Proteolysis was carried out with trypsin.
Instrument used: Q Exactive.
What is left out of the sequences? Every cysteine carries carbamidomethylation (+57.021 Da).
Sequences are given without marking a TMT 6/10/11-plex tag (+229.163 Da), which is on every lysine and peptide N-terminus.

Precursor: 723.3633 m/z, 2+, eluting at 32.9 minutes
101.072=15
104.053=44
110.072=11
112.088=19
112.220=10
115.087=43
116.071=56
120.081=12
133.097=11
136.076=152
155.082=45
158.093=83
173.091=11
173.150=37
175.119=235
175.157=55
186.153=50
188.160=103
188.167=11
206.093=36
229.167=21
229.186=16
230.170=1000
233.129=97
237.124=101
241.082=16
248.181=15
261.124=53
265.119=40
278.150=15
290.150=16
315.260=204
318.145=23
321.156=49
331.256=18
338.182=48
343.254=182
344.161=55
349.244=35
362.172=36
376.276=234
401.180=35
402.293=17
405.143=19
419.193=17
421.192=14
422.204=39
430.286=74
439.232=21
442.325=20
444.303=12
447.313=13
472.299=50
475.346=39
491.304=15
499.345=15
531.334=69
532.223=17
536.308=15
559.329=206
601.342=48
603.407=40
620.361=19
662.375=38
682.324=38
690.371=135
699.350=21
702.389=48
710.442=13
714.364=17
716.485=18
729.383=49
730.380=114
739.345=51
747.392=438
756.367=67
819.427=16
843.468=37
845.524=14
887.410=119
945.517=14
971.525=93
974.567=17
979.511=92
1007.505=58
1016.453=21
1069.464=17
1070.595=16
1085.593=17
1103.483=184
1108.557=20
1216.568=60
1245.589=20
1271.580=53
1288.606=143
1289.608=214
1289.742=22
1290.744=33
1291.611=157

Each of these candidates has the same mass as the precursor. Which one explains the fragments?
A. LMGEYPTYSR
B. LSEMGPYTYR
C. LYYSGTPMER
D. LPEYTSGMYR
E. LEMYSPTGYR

The answer is B. Matching b and y ions: 3 for A, 15 for B, 3 for C, 5 for D and 7 for E.

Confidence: 99%
Matched peaks: M immonium at 104.053, R-NH3 immonium at 112.088, Y immonium at 136.076, y1-NH3 at 158.093, y1 at 175.119, intact tag at 230.170, a1 at 315.260, int GPY at 318.145, y2-NH3 at 321.156, y2 at 338.182, b1 at 343.254, int PYT-H2O at 344.161, int PYT at 362.172, a2 at 402.293, int SEMG at 405.143, int GPYT at 419.193, y3-NH3 at 422.204, b2 at 430.286, y3 at 439.232, a3 at 531.334, b3 at 559.329, a4 at 662.375, y5-NH3 at 682.324, b4 at 690.371, y5 at 699.350, precursor-H2O++ at 714.364, b5-H2O at 729.383, y6-NH3 at 739.345, b5 at 747.392, y6 at 756.367, y7 at 887.410, a7 at 979.511, b7 at 1007.505, y8 at 1016.453, y9 at 1103.483, b8 at 1108.557